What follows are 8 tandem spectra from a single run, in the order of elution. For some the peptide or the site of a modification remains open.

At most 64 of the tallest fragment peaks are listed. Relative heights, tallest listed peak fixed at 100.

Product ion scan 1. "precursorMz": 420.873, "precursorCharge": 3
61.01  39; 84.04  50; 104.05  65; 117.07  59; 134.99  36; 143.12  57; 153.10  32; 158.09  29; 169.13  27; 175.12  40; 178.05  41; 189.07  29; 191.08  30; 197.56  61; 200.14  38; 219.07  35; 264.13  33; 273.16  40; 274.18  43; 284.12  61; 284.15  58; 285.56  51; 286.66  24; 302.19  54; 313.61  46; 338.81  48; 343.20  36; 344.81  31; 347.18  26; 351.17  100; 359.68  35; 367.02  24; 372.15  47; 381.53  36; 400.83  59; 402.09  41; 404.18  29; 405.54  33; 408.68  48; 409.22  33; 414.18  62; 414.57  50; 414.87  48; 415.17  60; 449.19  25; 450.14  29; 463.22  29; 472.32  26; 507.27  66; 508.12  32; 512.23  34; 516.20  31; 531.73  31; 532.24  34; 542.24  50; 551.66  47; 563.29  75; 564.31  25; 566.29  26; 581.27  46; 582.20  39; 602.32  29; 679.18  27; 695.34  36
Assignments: none
What it could be: unassigned

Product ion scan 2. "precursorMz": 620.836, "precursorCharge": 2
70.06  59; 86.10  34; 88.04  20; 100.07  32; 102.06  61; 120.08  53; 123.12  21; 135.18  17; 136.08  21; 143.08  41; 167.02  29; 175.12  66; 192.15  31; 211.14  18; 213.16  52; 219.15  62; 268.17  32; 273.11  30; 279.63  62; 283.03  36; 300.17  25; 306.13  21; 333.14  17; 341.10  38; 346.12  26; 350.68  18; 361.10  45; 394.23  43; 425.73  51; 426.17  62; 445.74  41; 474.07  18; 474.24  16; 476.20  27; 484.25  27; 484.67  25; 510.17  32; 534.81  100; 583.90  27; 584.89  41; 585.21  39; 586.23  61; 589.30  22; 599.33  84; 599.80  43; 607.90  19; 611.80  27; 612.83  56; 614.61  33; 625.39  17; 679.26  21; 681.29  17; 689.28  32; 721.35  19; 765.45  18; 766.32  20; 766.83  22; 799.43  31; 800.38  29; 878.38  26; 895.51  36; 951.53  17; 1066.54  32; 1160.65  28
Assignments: 70.06 = P immonium, 86.10 = L/I immonium, 102.06 = E immonium, 175.12 = y1, 273.11 = y2-NH3, 534.81 = y9(2+), 589.30 = y5, 765.45 = b6, 799.43 = y7, 951.53 = b8, 1066.54 = b9
What it could be:
  [+43.0058]-ELRPLIGEDR (50%)

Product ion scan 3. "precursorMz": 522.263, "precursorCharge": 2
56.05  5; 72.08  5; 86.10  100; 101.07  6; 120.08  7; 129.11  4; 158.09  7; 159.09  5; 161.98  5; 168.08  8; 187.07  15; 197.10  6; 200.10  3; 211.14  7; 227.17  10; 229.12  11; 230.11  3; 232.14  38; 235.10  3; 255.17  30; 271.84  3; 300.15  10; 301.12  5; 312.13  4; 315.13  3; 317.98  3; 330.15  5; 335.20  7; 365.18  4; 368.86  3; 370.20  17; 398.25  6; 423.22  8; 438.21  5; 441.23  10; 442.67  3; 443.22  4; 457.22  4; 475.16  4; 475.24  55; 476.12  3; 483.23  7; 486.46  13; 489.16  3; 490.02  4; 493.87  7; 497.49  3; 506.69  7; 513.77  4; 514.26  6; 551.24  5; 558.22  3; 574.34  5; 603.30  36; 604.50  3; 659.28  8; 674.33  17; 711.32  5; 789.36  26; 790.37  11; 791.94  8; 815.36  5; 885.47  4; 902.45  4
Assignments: 86.10 = L/I immonium, 101.07 = Q immonium, 158.09 = y1-NH3, 200.10 = int AQ, 227.17 = a2, 229.12 = int ID, 232.14 = y2, 255.17 = b2, 315.13 = int DAQ, 370.20 = b3, 423.22 = b4-H2O, 441.23 = b4, 475.24 = y4, 603.30 = y5, 674.33 = y6, 789.36 = y7, 902.45 = y8
What it could be:
  [+27.9949]-IIDAQGWGR (90%)
Elemental formula: C46H70N14O14; Order not shown by the fragments: G6-W7, G8-R9

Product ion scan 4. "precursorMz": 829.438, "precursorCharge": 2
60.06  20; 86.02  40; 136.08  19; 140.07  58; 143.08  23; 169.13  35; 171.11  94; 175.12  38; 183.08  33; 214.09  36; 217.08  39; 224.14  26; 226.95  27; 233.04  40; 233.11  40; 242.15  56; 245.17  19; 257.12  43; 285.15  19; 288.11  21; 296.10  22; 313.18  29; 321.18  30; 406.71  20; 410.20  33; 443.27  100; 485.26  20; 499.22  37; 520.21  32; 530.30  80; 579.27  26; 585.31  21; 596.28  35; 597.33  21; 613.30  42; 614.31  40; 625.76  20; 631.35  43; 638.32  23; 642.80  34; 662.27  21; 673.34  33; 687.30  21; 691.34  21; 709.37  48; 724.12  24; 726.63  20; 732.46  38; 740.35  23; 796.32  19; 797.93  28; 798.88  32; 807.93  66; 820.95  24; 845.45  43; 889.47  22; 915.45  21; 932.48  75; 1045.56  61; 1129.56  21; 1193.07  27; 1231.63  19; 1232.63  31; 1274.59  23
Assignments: 171.11 = b2, 175.12 = y1, 224.14 = b3-H2O, 242.15 = b3, 257.12 = int AAN, 313.18 = b4, 410.20 = b5-NH3, 443.27 = y3, 530.30 = y4, 585.31 = a6, 596.28 = b6-NH3, 613.30 = b6, 614.31 = y5-NH3, 631.35 = y5, 673.34 = y11(2+), 709.37 = b7-NH3, 845.45 = y7, 915.45 = y8-NH3, 932.48 = y8, 1045.56 = y9, 1231.63 = y10
What it could be:
  GIAANWISDVTSPK[+43.0058]R (90%)
Elemental formula: C72H116N22O23; Species: Haloferax mediterranei; Order not shown by the fragments: G1-I2, D9-V10, P13-K14

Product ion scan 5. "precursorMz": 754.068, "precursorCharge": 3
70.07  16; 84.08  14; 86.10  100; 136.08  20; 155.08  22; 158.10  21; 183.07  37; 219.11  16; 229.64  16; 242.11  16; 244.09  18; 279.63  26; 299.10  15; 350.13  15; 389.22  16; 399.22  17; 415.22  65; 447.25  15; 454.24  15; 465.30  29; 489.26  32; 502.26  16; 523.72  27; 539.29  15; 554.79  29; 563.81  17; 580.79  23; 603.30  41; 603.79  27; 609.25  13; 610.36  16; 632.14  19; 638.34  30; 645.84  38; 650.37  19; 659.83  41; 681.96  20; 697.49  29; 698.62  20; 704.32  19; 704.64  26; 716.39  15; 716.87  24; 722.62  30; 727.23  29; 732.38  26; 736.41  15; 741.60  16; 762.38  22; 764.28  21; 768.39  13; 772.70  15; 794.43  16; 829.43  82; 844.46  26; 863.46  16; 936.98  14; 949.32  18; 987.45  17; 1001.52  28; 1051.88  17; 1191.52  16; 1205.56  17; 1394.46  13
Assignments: 70.07 = P immonium, 84.08 = K-NH3 immonium, 86.10 = L/I immonium, 158.10 = y1-NH3, 399.22 = int DLGL, 415.22 = y8(2+), 454.24 = int IPGW, 539.29 = b5-H2O, 603.30 = b11(2+), 659.83 = b12(2+), 716.39 = b13(2+), 732.38 = y7, 829.43 = y8, 1001.52 = y19(2+)
What it could be:
  [+43.0058]-SKLGQPEHDLGLIPGWGGTVR (35%)

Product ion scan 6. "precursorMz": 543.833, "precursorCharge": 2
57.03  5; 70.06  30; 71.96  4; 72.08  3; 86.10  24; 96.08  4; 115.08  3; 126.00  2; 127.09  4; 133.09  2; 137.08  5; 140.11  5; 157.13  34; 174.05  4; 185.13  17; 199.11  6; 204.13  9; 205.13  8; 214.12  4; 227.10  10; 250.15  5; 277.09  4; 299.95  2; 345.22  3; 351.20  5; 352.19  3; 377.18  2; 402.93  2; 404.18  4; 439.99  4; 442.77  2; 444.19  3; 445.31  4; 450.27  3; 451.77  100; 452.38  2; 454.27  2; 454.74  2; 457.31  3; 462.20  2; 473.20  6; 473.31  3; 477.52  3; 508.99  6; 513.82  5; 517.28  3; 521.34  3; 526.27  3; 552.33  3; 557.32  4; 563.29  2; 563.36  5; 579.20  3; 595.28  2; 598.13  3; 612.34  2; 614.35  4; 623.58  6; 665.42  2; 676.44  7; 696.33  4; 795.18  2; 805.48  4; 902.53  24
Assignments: 70.06 = P immonium, 72.08 = V immonium, 86.10 = L/I immonium, 157.13 = a2, 185.13 = b2, 199.11 = int PE-CO, 204.13 = y2, 227.10 = int PE, 351.20 = y3, 442.77 = y8-H2O(2+), 450.27 = y4, 451.77 = y8(2+), 473.31 = int LIVF, 563.36 = y5, 676.44 = y6, 805.48 = y7, 902.53 = y8
What it could be:
  ALPELIVFGK (99%)
Elemental formula: C53H87N11O13; Species: Haloferax mediterranei; Order not shown by the fragments: A1-L2, G9-K10

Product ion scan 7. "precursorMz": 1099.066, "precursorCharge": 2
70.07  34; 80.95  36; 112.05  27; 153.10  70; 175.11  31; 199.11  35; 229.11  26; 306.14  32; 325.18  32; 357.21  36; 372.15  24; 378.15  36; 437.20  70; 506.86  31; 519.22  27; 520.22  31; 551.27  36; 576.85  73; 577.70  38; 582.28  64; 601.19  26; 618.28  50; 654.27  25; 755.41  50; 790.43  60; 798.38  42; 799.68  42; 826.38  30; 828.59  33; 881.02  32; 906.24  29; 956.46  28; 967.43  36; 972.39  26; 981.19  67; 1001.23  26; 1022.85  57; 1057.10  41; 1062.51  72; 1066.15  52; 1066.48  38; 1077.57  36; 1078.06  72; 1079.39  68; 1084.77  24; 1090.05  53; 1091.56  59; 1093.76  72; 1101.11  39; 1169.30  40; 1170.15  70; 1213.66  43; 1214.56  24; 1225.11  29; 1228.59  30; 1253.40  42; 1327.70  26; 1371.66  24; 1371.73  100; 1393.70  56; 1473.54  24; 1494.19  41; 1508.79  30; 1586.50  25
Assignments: 70.07 = P immonium, 175.11 = y1, 372.15 = b3, 519.22 = b4, 618.28 = b5, 790.43 = y15(2+), 798.38 = a7, 826.38 = b7, 967.43 = b9-NH3, 1090.05 = p-H2O(2+), 1213.66 = y11, 1371.73 = y13, 1508.79 = y14
What it could be:
  [+43.0058]-VNDFVAHGTPSVDVVETLVR (35%)

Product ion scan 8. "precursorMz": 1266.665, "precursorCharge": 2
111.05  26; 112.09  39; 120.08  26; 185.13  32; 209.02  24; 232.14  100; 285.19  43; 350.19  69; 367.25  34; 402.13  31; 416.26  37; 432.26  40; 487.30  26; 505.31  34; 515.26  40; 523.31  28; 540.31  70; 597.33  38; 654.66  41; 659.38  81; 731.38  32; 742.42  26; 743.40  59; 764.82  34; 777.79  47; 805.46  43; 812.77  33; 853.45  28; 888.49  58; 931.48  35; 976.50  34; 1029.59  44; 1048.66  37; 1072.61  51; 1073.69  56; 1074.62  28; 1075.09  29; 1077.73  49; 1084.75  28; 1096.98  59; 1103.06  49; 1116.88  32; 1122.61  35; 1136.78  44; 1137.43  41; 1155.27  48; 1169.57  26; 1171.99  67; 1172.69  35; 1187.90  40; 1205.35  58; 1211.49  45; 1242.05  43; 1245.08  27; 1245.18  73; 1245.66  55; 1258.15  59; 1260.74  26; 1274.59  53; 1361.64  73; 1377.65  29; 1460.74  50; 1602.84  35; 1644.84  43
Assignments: 112.09 = R-NH3 immonium, 120.08 = F immonium, 232.14 = y2, 416.26 = y4, 432.26 = b3, 487.30 = y5, 659.38 = b5, 731.38 = y7, 742.42 = b6-H2O, 743.40 = b6-NH3, 888.49 = b8, 931.48 = y9, 1072.61 = b10, 1258.15 = p-NH3(2+), 1361.64 = y13, 1460.74 = y14, 1644.84 = y16
What it could be:
  FLK[+43.0058]NITGAAIVSDLDSIEDAALGR (35%)

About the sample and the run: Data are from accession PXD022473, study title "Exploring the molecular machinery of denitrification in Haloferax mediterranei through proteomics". Taxonomy: Haloferax mediterranei ATCC 33500. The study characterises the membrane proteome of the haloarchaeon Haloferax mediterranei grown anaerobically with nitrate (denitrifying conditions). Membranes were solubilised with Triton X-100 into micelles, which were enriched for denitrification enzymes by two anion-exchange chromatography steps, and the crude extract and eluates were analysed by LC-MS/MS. Sample details: strain: R-4 (ATCC 33500); material: membrane fraction (detergent micelles); genotype: wild type; treatment: anaerobic with 50 mM nitrate (denitrifying); time: 6 days anaerobic incubation; medium: 20% salt water with 0.5% yeast extract; extract: Triton X-100 solubilised membrane proteins; method: reversed-phase peptide LC, positive ESI QTOF, Auto MS/MS. Enzymatic digestion was performed using trypsin. Peptides were fragmented with CID.